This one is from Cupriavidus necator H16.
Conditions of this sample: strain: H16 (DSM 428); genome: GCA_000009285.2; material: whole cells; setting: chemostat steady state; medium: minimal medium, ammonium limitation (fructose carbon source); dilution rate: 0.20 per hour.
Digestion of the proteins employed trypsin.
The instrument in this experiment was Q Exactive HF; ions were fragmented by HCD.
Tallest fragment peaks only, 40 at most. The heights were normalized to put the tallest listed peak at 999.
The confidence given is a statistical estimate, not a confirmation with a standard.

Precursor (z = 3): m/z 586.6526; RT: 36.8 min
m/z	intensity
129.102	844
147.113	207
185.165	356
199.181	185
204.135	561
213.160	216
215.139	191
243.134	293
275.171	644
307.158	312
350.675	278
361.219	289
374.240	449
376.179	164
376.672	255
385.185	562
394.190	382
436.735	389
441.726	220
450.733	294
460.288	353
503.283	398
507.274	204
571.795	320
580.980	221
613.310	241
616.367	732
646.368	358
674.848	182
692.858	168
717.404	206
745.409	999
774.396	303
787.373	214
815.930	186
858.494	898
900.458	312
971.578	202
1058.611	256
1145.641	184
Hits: {"KEAFHSSILELEVAGK": "99%"}
Modified residues: none | Chemical formula: C79H128N20O25 | Precursor error: +0.0 ppm | Explained intensity: 75% | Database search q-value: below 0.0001 | Protein match: Large ribosomal subunit protein bL25 (rplY, Q0KEP9) | Observed mass: 1756.936 Da | Order taken from the database: K1-H5
Matched peaks:
129.10	y1-H2O
147.11	y1
204.14	y2
215.14	int. LE-CO
243.13	int. LE
275.17	y3
307.16	b5++
350.68	b6++
374.24	y4
385.19	b7-H2O++
394.19	b7++
441.73	b8-H2O++
450.73	b8++
503.28	y5
507.27	b9++
571.80	b10++
580.98	parent-NH3+++
613.31	b5
616.37	y6
692.86	b12++
745.41	y7
787.37	b7
858.49	y8
900.46	b8
971.58	y9
1058.61	y10
1145.64	y11